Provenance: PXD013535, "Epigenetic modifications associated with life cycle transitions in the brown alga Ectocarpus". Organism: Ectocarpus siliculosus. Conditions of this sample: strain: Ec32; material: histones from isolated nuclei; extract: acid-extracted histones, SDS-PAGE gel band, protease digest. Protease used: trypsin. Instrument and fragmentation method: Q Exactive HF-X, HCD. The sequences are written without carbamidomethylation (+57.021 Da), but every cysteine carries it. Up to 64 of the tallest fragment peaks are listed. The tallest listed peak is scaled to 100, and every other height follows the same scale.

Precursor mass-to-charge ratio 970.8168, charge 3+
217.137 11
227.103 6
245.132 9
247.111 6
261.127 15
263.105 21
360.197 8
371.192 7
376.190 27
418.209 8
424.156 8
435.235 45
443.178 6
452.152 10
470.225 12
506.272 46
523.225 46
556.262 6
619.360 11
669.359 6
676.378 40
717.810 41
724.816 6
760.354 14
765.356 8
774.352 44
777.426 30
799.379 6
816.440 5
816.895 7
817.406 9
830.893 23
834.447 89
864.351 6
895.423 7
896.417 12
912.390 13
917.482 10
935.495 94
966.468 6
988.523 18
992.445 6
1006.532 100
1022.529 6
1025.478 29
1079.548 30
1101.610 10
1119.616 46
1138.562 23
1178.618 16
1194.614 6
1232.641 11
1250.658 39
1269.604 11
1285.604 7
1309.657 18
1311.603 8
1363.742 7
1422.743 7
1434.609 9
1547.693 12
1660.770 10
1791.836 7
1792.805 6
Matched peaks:
435.235: y(3)
506.272: y(4)
619.360: y(5)
676.378: y(6)
777.426: y(7)
834.447: y(8)
935.495: y(9)
1006.532: y(10)
1119.616: y(11)
1250.658: y(12)
1363.742: y(13)
1194.614: y(22)^2
263.105: b(2)
376.190: b(3)
523.225: b(4)
864.351: b(7)
992.445: b(8)
1434.609: b(12)
717.810: b(12)^2
1547.693: b(13)
774.352: b(13)^2
1660.770: b(14)
830.893: b(14)^2
1791.836: b(15)
896.417: b(15)^2
418.209: y(3)-NH3
816.440: y(8)-H2O
917.482: y(9)-H2O
988.523: y(10)-H2O
1101.610: y(11)-H2O
1232.641: y(12)-H2O
217.137: internal IM-CO
227.103: internal PE
245.132: internal IM
261.127: internal LM(ox)
424.156: internal M(diox)LM(ox)
443.178: internal PETD
470.225: internal PEDK
556.262: internal PETDL
Rank 1: VM(diox)LM(ox)PEDKPETDLIMIATGTGIAPYR, probable
Formula: C126H208N30O42S3
Calculated monoisotopic mass: 2909.4225 Da
Backbone bonds with an ion: 17 of 25
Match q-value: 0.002
Protein: ferredoxin--NADP(+) reductase (Esi_0112_0005, D8LCX8)
Location: 224-249
Organism: Ectocarpus siliculosus
Precursor neutral mass: 2909.429 Da